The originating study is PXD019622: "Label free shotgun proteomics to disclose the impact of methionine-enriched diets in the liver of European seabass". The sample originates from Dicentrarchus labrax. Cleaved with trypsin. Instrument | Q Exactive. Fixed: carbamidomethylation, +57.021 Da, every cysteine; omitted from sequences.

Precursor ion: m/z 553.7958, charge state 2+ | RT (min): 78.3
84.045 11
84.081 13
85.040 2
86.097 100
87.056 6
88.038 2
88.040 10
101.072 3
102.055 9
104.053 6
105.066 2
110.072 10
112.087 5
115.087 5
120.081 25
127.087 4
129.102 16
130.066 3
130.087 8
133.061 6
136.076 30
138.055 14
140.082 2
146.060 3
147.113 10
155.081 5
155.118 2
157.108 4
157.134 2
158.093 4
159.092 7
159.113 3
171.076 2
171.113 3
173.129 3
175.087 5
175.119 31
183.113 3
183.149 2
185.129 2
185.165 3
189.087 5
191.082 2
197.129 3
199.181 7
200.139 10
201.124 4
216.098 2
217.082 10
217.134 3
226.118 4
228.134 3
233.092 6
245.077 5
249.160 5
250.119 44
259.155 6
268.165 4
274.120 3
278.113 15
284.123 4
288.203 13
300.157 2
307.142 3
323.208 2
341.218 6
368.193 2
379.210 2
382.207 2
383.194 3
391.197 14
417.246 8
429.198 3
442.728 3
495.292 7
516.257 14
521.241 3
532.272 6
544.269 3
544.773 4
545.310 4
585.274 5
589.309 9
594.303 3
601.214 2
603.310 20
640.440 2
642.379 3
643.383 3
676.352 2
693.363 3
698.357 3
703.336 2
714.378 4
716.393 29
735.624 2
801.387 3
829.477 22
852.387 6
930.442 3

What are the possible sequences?
NYILADELR (0.99)

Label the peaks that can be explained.
84.045 → E-H2O immonium
86.097 → L/I immonium
87.056 → a1
88.040 → D immonium
102.055 → E immonium
112.087 → R-NH3 immonium
136.076 → Y immonium
157.108 → y1-H2O
157.134 → internal LA-CO
158.093 → y1-NH3
175.119 → y1
185.129 → internal LA
217.082 → internal DE-CO
245.077 → internal DE
250.119 → a2
278.113 → b2
288.203 → y2
300.157 → internal LAD
391.197 → b3
417.246 → y3
429.198 → internal LADE
532.272 → y4
603.310 → y5
716.393 → y6
829.477 → y7